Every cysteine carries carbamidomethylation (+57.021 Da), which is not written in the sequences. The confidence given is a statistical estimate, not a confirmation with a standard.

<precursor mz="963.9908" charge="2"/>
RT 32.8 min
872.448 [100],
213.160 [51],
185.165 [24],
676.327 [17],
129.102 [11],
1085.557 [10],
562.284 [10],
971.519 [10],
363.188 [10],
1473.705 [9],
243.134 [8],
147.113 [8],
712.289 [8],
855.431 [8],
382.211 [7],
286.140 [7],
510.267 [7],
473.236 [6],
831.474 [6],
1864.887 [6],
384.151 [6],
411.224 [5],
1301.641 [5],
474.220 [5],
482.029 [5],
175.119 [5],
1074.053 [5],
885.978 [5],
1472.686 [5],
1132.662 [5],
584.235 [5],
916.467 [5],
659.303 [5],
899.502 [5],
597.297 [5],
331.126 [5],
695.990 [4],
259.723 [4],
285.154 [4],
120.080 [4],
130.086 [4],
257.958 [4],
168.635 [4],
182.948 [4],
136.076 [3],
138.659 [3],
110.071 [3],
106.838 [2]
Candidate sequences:
#1 VLIEGNTDNVPVNAQSEK (99%)
PTMs: none
Elemental formula: C81H135N23O31
Calculated mass: 1925.9694 Da
Mass error: -1.2 ppm
Intensity explained: 73%
Precursor neutral mass: 1925.967 Da
Cleavage: one end was not made by the enzyme
Order not fixed by the main ion series: V1-L2, I3-E4, G5-N6, T7-D8, P11-V12, A14-Q15, S16-E17
Assignments:
129.102  y1-H2O
130.086  y1-NH3
147.113  y1
185.165  a2
213.160  b2
243.134  int IE
285.154  int VNA
331.126  int NTD
363.188  y3
382.211  int PVNA
473.236  y4-H2O
474.220  y4-NH3
510.267  int PVNAQ
562.284  y5
597.297  int PVNAQS
659.303  y6-NH3
676.327  y6
855.431  y8-NH3
872.448  y8
971.519  y9
1085.557  y10
1301.641  y12
1472.686  y14

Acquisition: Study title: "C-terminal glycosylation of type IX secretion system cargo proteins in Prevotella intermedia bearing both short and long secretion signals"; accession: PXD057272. Source species: Prevotella intermedia ATCC 25611 = DSM 20706. Cleavage enzyme: trypsin. Run on Orbitrap Fusion Lumos.